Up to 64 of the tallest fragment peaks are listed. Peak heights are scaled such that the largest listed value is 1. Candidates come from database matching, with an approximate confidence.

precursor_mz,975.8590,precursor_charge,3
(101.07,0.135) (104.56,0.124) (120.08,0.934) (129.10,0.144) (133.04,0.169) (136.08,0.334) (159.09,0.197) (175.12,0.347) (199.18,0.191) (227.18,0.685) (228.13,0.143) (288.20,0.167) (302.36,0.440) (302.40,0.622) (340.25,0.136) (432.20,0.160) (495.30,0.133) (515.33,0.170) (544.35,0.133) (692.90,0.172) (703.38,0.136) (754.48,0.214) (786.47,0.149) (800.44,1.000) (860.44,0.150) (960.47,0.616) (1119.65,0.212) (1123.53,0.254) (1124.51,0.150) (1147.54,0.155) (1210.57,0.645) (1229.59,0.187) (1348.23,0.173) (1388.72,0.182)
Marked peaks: y1 +R at 175.12; y2 +L at 288.20; y5 +GVA at 515.33; y7 +GM at 703.38; y8 +P at 800.44; y9 +C[Carbamidomethyl] at 960.47; y10 +Y at 1123.53; y11 +S at 1210.57; b2 +IL at 227.18; b3 +I at 340.25; b5 +FG at 544.35; a2 at 199.18; internal GVA at 228.13; imm(F) at 120.08; imm(C(cam)) at 133.04; imm(Y) at 136.08
Hits:
  ILIFGLLEETALAAFLSYC[Carbamidomethyl]PGMGVALR, 90%
Molecular formula: C136H217N31O36S2
Calculated mass: 2924.5544 Da
Precursor error: +0.3 ppm
Backbone bonds with an ion: 11 of 26
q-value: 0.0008
Neutral mass: 2924.555 Da
Stretches of unproven order: F4-G5, L6-L16, G21-M22, G23-A25

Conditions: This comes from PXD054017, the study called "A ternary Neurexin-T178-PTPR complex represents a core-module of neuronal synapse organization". Species in the dataset: Mus musculus and Rattus norvegicus. Sample details: material: brain membrane fraction; treatment: none (input membranes); method: Q Exactive HF-X, HCD top25. Digestion was done with trypsin. Fragmentation = HCD.